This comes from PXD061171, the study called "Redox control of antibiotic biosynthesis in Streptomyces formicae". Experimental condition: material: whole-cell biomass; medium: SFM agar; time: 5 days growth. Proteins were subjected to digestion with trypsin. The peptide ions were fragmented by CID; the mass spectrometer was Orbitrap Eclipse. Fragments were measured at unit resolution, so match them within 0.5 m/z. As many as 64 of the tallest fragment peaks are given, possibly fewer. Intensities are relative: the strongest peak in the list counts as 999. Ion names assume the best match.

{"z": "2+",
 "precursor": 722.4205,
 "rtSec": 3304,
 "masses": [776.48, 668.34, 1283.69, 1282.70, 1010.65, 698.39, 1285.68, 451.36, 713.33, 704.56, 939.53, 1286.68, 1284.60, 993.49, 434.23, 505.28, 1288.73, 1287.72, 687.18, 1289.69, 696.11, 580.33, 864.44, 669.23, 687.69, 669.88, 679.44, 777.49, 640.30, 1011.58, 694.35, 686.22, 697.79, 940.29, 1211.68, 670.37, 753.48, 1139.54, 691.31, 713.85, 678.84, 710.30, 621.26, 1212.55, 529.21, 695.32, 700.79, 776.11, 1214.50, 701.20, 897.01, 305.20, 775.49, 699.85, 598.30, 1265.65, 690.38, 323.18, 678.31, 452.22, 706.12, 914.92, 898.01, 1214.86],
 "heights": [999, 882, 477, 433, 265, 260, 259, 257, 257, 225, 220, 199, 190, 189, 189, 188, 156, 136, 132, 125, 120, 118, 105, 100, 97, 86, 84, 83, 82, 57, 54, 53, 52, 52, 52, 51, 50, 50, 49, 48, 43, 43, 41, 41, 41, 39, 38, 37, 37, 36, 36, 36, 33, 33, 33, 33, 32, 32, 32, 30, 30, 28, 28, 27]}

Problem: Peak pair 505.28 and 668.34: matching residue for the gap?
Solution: The spacing of 163.06 matches tyrosine (Y), whose residue mass is 163.06.

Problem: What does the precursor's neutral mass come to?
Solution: A neutral mass of 1442.826 Da follows from (m/z − 1.00728) × 2.

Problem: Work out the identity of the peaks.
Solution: 451.36 y(1) +K(tmtpro), 580.33 y(2) +E, 679.44 y(3) +V, 776.48 y(4) +P, 939.53 y(5) +Y, 1010.65 y(6) +A, 434.23 b(1) +(tmtpro)-E, 505.28 b(2) +A, 668.34 b(3) +Y, 864.44 b(5) +PV, 993.49 b(6) +E, 640.30 a(3), 713.33 precursor-H2O^2, 452.22 y(1)+i, 669.23 b(3)+i, 777.49 y(4)+i, 1011.58 y(6)+i

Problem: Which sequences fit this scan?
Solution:
1. (tmtpro)-EAYPVEK(tmtpro), probability 0.99

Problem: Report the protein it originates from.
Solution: L-lysine N6-monooxygenase MbtG (KY5_2922, A0A291Q817), residues 410 to 416.

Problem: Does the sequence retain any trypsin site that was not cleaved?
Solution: No, none.

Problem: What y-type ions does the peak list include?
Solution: y1, y2, y3, y4, y5 and y6.

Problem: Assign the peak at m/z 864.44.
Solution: m/z 864.44 is due to b(5), that is, the first 5 residues (EAYPV), charge 1+.